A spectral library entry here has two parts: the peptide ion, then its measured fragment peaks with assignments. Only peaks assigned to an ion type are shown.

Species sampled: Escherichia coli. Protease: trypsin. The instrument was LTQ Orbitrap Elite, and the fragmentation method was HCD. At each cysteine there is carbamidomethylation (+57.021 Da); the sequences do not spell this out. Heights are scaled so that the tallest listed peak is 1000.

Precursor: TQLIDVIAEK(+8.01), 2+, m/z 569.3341
101.071 [32] = immonium Q
137.117 [29] = y1-H2O+
155.127 [54] = y1+
199.181 [37] = int(LI-CO)
202.118 [92] = a2+
212.103 [73] = b2-H2O+
213.089 [28] = b2-NH3+
214.155 [23] = int(QL-CO)
215.103 [18] = int(DV)
227.175 [12] = int(LI)
229.118 [20] = int(ID)
230.113 [1000] = b2+
242.150 [13] = int(QL)
266.159 [48] = y2-H2O+
284.170 [74] = y2+
314.171 [31] = int(IAE)
325.188 [20] = b3-H2O+
326.171 [34] = b3-NH3+
328.187 [105] = int(IDV)
342.203 [87] = int(LID)
343.198 [214] = b3+
355.207 [211] = y3+
398.239 [19] = y7++
399.226 [56] = int(DVIA)
441.271 [158] = int(LIDV)
468.291 [129] = y4+
509.806 [140] = y9-H2O++
560.328 [26] = precursor-H2O++
560.820 [18] = precursor-NH3++
567.357 [111] = y5+
682.385 [390] = y6+
795.469 [510] = y7+
890.539 [13] = y8-H2O+
908.554 [844] = y8+
1019.588 [86] = y9-NH3+
1036.610 [21] = y9+
Conf.: 0.99